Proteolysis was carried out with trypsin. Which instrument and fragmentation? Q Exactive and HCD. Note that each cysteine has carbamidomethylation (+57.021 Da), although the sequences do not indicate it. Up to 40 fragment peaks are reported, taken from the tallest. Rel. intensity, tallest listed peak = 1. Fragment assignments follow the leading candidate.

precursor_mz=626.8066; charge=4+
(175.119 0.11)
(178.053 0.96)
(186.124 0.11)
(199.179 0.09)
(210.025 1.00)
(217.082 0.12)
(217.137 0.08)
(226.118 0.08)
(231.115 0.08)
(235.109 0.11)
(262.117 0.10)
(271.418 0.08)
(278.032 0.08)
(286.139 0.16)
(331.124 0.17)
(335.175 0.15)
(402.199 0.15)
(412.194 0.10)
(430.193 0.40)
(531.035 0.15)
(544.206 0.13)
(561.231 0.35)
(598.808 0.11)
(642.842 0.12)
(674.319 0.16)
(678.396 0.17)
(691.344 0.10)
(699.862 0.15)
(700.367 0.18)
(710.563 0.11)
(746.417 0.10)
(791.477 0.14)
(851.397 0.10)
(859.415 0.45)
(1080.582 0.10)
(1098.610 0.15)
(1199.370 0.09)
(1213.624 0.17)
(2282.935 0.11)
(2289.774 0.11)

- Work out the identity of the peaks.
  y3 +GMK 335.175
y6 +SKK 678.396
y7 +L 791.477
y10 +GSY 1098.610
y11 +D 1213.624
y12^2+ +A 642.842
y13^2+ +N 699.862
y16^2+ +GDF 859.415
b2 +TD 217.082
b3 +N 331.124
b4 +V 430.193
b5 +M 561.231
b6 +I 674.319
y10-H2O 1080.582
y11-NH3^2+ 598.808
y13-NH3^2+ 691.344
b5-NH3 544.206
a4 402.199
int KG 186.124
int VM 231.115
int FN 262.117
int LGD 286.139
y13^2+ M+1 700.367

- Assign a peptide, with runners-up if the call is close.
  * TDNVMILGDFNADGSYLSKKGMK | 0.99

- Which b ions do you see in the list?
  b2, b3, b4, b5 and b6.

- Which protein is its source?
  Deoxyribonuclease-1 isoform X1 (LOC106583694, A0ABM3DRH1), residues 194 to 216; number of other genes with the same peptide: 6.